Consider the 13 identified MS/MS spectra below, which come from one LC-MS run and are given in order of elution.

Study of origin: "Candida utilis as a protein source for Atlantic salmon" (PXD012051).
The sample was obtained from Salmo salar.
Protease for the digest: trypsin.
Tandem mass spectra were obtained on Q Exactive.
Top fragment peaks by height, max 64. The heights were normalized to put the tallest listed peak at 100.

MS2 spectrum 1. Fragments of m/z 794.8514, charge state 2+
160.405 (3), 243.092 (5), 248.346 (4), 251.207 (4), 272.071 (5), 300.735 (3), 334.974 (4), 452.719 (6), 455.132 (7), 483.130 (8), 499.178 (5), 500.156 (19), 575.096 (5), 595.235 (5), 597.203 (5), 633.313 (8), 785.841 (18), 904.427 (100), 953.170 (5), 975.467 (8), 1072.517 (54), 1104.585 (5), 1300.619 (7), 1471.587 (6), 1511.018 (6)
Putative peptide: QC[Carbamidomethyl]NNPAPSSGGIAC[Carbamidomethyl]R
Chance of being right: 0.90
Chemical formula: C61H101N23O23S2; Cleavages seen: 5 of 14; From protein: Complement component C8 beta chain (c8b, A0A1S3R506); Residues: 1218-1232; Residues whose order the peaks leave open: Q1-C2, P7-S9, G10-R15
Peak labels:
633.313 → y6
904.427 → y9
452.719 → y9++
975.467 → y10
1072.517 → y11
1300.619 → y13
272.071 → b2-NH3
499.178 → b4-H2O
500.156 → b4-NH3
597.203 → b5-NH3
785.841 → p-H2O++

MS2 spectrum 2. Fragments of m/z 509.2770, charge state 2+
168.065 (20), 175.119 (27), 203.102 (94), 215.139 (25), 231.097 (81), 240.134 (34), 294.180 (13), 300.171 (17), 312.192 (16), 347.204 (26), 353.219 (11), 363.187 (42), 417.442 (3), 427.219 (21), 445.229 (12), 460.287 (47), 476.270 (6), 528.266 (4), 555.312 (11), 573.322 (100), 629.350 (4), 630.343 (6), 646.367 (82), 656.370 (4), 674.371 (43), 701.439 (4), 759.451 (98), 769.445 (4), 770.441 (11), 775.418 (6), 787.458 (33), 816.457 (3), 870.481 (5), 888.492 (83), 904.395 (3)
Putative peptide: TEITPLTDK
Chance of being right: 0.99
Chemical formula: C44H76N10O17; Cleavages seen: 5 of 8; From protein: Type-4 ice-structuring protein LS-12 (AFP4, B9EPP5); Residues: 63-71; Residues whose order the peaks leave open: T1-E2, T7-K9
Peak labels:
363.187 → y3
476.270 → y4
573.322 → y5
674.371 → y6
787.458 → y7
231.097 → b2
445.229 → b4
555.312 → y5-H2O
769.445 → y7-H2O
427.219 → b4-H2O
203.102 → a2
215.139 → internal IT
294.180 → internal ITP-H2O
312.192 → internal ITP

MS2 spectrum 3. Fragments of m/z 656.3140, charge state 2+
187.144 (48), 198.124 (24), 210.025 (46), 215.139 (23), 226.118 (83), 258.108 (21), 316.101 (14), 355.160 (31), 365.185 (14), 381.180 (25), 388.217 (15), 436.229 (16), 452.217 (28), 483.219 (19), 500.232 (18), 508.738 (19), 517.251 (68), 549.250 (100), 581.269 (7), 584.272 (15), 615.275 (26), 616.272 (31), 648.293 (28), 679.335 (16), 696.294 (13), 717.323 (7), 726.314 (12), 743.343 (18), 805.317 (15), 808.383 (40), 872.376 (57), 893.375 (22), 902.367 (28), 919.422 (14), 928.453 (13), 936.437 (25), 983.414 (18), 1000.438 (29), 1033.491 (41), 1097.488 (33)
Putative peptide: LTPQEQYASM[Oxidation]K
Chance of being right: 0.99
Chemical formula: C56H90N14O20S; Cleavages seen: 7 of 10; From protein: Apolipoprotein B-100 (LOC106571178, A0A1S3M854); Residues: 1954-1964; Residues whose order the peaks leave open: L1-T2, S9-K11
Peak labels:
381.180 → y3
452.217 → y4
615.275 → y5
743.343 → y6
872.376 → y7
1000.438 → y8
1097.488 → y9
549.250 → y9++
215.139 → b2
388.217 → y4-CH4SO
726.314 → y6-NH3
808.383 → y7-CH4SO
936.437 → y8-CH4SO
983.414 → y8-NH3
1033.491 → y9-CH4SO
517.251 → y9-CH4SO++
679.335 → b6-H2O
187.144 → a2
355.160 → internal PQE
483.219 → internal PQEQ
717.323 → internal PQEQYA

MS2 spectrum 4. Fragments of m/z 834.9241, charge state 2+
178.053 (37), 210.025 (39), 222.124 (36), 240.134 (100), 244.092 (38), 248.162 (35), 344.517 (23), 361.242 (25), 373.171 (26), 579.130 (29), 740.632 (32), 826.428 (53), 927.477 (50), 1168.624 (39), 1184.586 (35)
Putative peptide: EKDQLQTSYNTLTK
Chance of being right: 0.90
Chemical formula: C71H117N19O27; Cleavages seen: 6 of 13; Residues whose order the peaks leave open: E1-D3, L5-Q6, S8-T11, T13-K14
Peak labels:
248.162 → y2
361.242 → y3
826.428 → y7
927.477 → y8
1168.624 → y10
373.171 → b3
240.134 → b2-H2O
244.092 → internal DQ

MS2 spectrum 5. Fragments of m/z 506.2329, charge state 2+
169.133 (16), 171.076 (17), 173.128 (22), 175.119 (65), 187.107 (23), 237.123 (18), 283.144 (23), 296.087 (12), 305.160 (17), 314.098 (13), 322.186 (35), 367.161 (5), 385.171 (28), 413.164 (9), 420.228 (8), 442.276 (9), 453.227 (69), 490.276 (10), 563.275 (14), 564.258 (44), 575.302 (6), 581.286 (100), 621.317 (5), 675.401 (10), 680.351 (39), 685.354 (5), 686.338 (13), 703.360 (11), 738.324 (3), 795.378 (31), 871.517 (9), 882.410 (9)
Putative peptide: ESDVQMFR
Chance of being right: 0.99
Chemical formula: C42H66N12O15S; Cleavages seen: 7 of 7; From protein: Apolipoprotein M (apom, A0A1S3NZG5); Residues: 55-62; Residues whose order the peaks leave open: none
Peak labels:
175.119 → y1
322.186 → y2
453.227 → y3
581.286 → y4
680.351 → y5
795.378 → y6
882.410 → y7
305.160 → y2-NH3
563.275 → y4-H2O
564.258 → y4-NH3
314.098 → b3-H2O
413.164 → b4-H2O

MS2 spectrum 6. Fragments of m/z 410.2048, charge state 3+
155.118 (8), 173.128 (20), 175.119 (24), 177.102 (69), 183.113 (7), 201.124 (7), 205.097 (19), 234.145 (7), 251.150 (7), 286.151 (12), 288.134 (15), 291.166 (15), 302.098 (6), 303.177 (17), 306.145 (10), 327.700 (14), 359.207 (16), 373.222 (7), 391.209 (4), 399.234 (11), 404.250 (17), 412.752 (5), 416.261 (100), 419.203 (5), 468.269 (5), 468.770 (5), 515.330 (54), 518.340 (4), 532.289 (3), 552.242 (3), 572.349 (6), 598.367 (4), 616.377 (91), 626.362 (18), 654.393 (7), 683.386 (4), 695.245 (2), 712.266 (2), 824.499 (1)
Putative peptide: C[Carbamidomethyl]DEGLHLLGSK
Chance of being right: 0.90
Chemical formula: C51H85N15O18S; Cleavages seen: 6 of 10; From protein: C3/C5 convertase (LOC106563698, A0A1S3L2E5); Residues: 186-196; Residues whose order the peaks leave open: C1-E3, G4-L5, S10-K11
Peak labels:
234.145 → y2
291.166 → y3
404.250 → y4
654.393 → y6
327.700 → y6++
824.499 → y8
412.752 → y8++
712.266 → b6
468.269 → y9-H2O++
468.770 → y9-H2O++ isotope
Apparently also in the isolation window: GFTVLQR, charge 2, m/z 410.74; its peaks: y1 175.119, b2 205.097, y2 303.177, b3 306.145, y3 416.261, y4 515.330, y5 616.377

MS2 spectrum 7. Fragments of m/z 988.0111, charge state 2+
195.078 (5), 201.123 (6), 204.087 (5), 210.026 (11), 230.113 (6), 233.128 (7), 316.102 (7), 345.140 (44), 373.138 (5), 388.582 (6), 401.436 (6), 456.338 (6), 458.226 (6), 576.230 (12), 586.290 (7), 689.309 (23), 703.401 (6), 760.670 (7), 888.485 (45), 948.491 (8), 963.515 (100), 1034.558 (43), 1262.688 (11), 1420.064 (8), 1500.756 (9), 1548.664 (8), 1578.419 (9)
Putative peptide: TQDLQQNLAPYGEELKK
Chance of being right: 0.90
Chemical formula: C86H139N23O30; Cleavages seen: 7 of 16; From protein: Apolipoprotein A-IV (APOA4, B5XCQ3); Residues: 215-231; Residues whose order the peaks leave open: T1-Q2, Q6-L8, P10-Y11, G12-K17
Peak labels:
703.401 → y6
963.515 → y8
1034.558 → y9
230.113 → b2
345.140 → b3
458.226 → b4
586.290 → b5
1500.756 → y13-NH3
576.230 → internal PYGEE

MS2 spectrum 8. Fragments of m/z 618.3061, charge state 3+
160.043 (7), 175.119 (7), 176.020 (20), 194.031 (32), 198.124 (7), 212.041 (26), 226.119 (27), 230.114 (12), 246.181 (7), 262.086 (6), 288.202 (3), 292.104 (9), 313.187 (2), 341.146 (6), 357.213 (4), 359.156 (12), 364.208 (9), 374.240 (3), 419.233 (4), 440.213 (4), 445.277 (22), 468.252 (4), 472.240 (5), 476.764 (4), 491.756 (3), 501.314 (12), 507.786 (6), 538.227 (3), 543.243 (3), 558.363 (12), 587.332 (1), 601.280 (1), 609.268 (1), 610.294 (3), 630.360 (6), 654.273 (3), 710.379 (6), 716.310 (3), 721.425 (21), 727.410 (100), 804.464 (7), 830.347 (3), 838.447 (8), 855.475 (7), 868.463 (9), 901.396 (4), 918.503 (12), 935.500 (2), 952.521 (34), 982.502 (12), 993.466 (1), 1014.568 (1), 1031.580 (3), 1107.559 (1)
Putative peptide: TQELEDNAPQPENVLR
Chance of being right: 0.99
Chemical formula: C77H125N23O30; Cleavages seen: 13 of 15; From protein: Leucine-rich repeat-containing protein DDB_G0290503 isoform X1 (LOC106569441, A0ABM3CUI0); Residues whose order the peaks leave open: T1-Q2, N13-V14
Peak labels:
175.119 → y1
288.202 → y2
501.314 → y4
630.360 → y5
727.410 → y6
364.208 → y6++
855.475 → y7
952.521 → y8
476.764 → y8++
230.114 → b2
359.156 → b3
472.240 → b4
601.280 → b5
716.310 → b6
830.347 → b7
901.396 → b8
710.379 → y6-NH3
838.447 → y7-NH3
419.233 → y7-H2O++
935.500 → y8-NH3
468.252 → y8-NH3++
341.146 → b3-H2O
198.124 → internal PQ-CO
226.119 → internal PQ
440.213 → internal PENV

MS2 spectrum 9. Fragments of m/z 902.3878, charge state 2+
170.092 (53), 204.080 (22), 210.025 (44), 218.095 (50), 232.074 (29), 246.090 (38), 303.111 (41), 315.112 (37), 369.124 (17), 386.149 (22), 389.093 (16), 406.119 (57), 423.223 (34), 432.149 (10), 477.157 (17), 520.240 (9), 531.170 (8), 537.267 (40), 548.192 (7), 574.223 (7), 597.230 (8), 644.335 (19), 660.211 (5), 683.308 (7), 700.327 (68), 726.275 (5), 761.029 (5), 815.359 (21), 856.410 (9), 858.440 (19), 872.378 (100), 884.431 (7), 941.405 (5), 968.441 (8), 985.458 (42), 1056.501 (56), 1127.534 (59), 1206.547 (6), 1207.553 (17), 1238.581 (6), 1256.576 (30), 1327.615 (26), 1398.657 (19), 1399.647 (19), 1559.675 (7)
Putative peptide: NMC[Carbamidomethyl]AAEAALGDYNFEK
Chance of being right: 0.99
Chemical formula: C76H114N20O27S2; Cleavages seen: 12 of 15; From protein: Albumin 2-like (LOC106570911, A0A1S3M7K5); Residues: 412-427; Residues whose order the peaks leave open: N1-M2, F14-K16
Peak labels:
423.223 → y3
537.267 → y4
700.327 → y5
815.359 → y6
872.378 → y7
985.458 → y8
1056.501 → y9
1127.534 → y10
1256.576 → y11
1327.615 → y12
1398.657 → y13
246.090 → b2
406.119 → b3
477.157 → b4
548.192 → b5
520.240 → y4-NH3
683.308 → y5-NH3
968.441 → y8-NH3
1238.581 → y11-H2O
389.093 → b3-NH3
531.170 → b5-NH3
660.211 → b6-NH3
218.095 → a2
204.080 → internal C[Carbamidomethyl]A-CO
232.074 → internal C[Carbamidomethyl]A
303.111 → internal C[Carbamidomethyl]AA

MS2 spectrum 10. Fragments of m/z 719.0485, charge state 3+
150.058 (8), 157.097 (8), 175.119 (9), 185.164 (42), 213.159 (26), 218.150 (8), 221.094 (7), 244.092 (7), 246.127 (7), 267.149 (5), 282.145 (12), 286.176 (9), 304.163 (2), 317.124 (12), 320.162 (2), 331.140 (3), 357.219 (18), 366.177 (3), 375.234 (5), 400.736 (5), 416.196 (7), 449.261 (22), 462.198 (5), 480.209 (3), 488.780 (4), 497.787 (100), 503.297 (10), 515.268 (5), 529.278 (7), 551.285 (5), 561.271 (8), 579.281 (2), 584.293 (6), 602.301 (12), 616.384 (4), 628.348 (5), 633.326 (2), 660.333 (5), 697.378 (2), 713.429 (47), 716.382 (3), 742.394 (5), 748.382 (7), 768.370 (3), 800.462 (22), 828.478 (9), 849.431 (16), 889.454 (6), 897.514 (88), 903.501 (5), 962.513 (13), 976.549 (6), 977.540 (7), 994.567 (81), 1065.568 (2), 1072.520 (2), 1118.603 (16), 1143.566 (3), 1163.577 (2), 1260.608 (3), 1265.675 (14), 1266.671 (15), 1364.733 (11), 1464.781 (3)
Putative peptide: LVMGQVGGFGGSAPPSPIQTVR
Chance of being right: 0.99
Chemical formula: C95H155N27O28S; Cleavages seen: 12 of 21; From protein: Alpha-2-macroglobulin (LOC106580921, A0A1S3NRT6); Residues: 727-748; Residues whose order the peaks leave open: L1-V2, M3-Q5, G10-A13, P17-I18, T20-V21
Peak labels:
175.119 → y1
375.234 → y3
503.297 → y4
713.429 → y6
357.219 → y6++
800.462 → y7
400.736 → y7++
897.514 → y8
449.261 → y8++
994.567 → y9
497.787 → y9++
1266.671 → y13
213.159 → b2
529.278 → b5
628.348 → b6
742.394 → b8
889.454 → b9
976.549 → y9-H2O
977.540 → y9-NH3
488.780 → y9-H2O++
1072.520 → b12-H2O
1143.566 → b13-H2O
185.164 → a2
157.097 → internal VG
282.145 → internal PPS
416.196 → internal VMGQ

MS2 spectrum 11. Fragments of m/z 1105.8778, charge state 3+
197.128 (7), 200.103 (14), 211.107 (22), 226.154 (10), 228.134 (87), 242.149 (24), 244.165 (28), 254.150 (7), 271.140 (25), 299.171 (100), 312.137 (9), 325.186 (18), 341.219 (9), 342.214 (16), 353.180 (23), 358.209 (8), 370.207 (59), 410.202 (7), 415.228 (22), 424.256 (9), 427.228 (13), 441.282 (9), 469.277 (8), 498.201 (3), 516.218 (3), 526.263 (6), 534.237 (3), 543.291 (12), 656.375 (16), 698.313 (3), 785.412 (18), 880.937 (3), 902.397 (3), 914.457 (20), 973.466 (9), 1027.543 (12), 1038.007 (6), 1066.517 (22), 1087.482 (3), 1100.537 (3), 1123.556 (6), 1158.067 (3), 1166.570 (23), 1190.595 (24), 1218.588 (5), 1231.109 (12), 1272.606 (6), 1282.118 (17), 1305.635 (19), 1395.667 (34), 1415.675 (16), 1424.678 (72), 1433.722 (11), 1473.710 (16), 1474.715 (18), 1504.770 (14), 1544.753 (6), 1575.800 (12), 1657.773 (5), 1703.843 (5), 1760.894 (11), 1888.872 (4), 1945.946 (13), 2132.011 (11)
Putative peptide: VQAAVGPMTESLGEGQGQAAKDYIEELQGNPK
Chance of being right: 0.99
Chemical formula: C141H227N39O51S; Cleavages seen: 25 of 31; From protein: Apolipoprotein A-II (apoa2, A0A1S3N7Q2); Residues: 51-82; Residues whose order the peaks leave open: V1-Q2, P7-T9, S11-L12, G15-Q16, P31-K32
Peak labels:
244.165 → y2
358.209 → y3
415.228 → y4
543.291 → y5
656.375 → y6
785.412 → y7
914.457 → y8
1027.543 → y9
1190.595 → y10
1305.635 → y11
1433.722 → y12
1504.770 → y13
1575.800 → y14
1703.843 → y15
1760.894 → y16
880.937 → y16++
1945.946 → y18
973.466 → y18++
1038.007 → y19++
2132.011 → y20
1066.517 → y20++
1166.570 → y22++
1231.109 → y23++
1395.667 → y26++
1473.710 → y28++
1544.753 → y30++
228.134 → b2
299.171 → b3
370.207 → b4
469.277 → b5
226.154 → y2-H2O
526.263 → y5-NH3
1158.067 → y22-NH3++
1272.606 → y24-H2O++
1415.675 → y27-NH3++
211.107 → b2-NH3
353.180 → b4-NH3
342.214 → a4
441.282 → a5
200.103 → internal QA
242.149 → internal LQ
254.150 → internal VGP
271.140 → internal QAA
325.186 → internal AVGP

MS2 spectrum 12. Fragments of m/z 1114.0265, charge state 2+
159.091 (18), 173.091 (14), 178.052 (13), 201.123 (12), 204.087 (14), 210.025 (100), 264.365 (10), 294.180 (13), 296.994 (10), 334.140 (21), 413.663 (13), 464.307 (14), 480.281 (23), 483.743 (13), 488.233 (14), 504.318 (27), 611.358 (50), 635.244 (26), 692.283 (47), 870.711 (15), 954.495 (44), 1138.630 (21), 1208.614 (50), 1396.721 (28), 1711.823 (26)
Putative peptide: TADDIGEEEEAIDEVSVHLR
Chance of being right: 0.90
Chemical formula: C92H147N25O39; Cleavages seen: 6 of 19; From protein: Complement C4 (LOC106612870, A0A1S3T028); Residues: 752-771; Residues whose order the peaks leave open: T1-A2, D3-I5, G6-E8, A11-I12, D13-V15, S16-R20
Peak labels:
611.358 → y5
954.495 → y8
1138.630 → y10
1396.721 → y12
1711.823 → y15
173.091 → b2

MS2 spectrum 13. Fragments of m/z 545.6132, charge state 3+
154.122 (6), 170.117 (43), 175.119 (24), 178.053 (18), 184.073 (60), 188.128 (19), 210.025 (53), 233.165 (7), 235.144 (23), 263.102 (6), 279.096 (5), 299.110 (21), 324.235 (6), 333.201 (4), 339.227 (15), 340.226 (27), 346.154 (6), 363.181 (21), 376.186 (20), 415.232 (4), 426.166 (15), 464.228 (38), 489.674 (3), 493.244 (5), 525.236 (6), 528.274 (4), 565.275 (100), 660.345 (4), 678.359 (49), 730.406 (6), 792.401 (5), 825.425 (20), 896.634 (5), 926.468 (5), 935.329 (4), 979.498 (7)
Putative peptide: VYDFLATFLTTGMR
Chance of being right: 0.99
Chemical formula: C76H115N17O21S; Cleavages seen: 8 of 13; Residues whose order the peaks leave open: V1-F4, L5-A6, G12-M13
Peak labels:
175.119 → y1
363.181 → y3
464.228 → y4
565.275 → y5
678.359 → y6
825.425 → y7
926.468 → y8
525.236 → b4
346.154 → y3-NH3
660.345 → y6-H2O
979.498 → y9-H2O
792.401 → b7-H2O
235.144 → a2
263.102 → internal DF
279.096 → internal YD
376.186 → internal DFL
426.166 → internal YDF